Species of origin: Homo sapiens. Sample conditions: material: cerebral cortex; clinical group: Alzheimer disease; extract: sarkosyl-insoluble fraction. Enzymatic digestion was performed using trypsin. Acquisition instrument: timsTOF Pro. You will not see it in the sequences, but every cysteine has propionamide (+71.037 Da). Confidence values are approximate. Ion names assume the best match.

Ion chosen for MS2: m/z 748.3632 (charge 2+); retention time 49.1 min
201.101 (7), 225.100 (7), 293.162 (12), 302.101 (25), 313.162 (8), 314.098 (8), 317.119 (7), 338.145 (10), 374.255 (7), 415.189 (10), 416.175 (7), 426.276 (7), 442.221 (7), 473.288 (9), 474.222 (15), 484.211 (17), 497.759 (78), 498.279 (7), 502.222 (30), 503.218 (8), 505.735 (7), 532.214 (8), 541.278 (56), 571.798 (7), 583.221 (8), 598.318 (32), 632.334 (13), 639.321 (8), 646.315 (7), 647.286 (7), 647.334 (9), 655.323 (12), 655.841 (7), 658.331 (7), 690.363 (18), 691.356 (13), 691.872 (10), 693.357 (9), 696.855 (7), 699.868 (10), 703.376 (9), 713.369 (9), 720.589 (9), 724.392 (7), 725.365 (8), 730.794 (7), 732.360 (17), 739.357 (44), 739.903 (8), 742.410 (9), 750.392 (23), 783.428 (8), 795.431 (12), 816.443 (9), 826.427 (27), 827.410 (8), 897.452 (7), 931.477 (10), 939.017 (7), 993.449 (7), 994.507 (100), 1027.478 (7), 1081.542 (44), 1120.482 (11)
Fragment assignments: 302.101: b3, 374.255: y3, 415.189: b4, 474.222: a5, 484.211: b5-H2O, 497.759: y9++, 502.222: b5, 541.278: y10++, 632.334: y5, 646.315: y12-H2O++, 655.323: y12++, 739.357: parent-H2O++, 826.427: y7, 897.452: y8, 993.449: b10, 994.507: y9, 1081.542: y10
Rank 1: DADLSPAGHEEAKR
Match probability: 99%
PTMs: none
Calculated mass: 1494.7063 Da
Intensity explained: 53%
Termini: one end was not made by the enzyme